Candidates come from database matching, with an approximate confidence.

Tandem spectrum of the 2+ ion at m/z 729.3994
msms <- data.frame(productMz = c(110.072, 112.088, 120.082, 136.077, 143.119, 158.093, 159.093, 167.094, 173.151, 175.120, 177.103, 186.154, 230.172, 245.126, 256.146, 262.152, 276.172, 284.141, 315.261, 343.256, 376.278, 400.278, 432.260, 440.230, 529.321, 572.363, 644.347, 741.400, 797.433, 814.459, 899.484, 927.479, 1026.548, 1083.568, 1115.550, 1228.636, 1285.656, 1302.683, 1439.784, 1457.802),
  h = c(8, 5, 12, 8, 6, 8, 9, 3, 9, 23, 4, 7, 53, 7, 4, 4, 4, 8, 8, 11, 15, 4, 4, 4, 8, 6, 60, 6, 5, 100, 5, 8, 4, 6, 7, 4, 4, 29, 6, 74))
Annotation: 175.12 y1+ | 262.15 y2+ | 432.26 y4+ | 814.46 y7+ | 1115.55 y10+ | 343.26 b1+ | 400.28 b2+ | 529.32 b3+ | 644.35 b4+ | 741.40 b5+ | 927.48 b6+ | 1026.55 b7+ | 1083.57 b8+ | 158.09 y1-NH3+ | 245.13 y2-NH3+ | 797.43 y7-NH3+ | 315.26 a1+ | 899.48 a6+ | 1457.80 precursor+ | 256.15 int PW-CO | 284.14 int PW | 440.23 int PWVG | 112.09 imm(R-NH3) | 159.09 imm(W) | 230.17 cleaved tag
Sequences that fit:
  (+229.16)-LGEDPWVGISR (prob. 0.99)
Bonds covered: 10 of 10; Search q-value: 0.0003; Protein match: 30S ribosomal protein S1 (rpsA, Q0KDH6); Cleavage: one end was not made by the enzyme; Order not fixed by the main ion series: none

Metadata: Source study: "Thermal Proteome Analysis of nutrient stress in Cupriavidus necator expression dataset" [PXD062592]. The sample derives from Cupriavidus necator H16. Experimental condition: strain: H16; material: cells. The digestion used trypsin. Acquisition was done on Q Exactive. Fragment peaks have been charge-reduced to 1+ wherever their charge could be determined.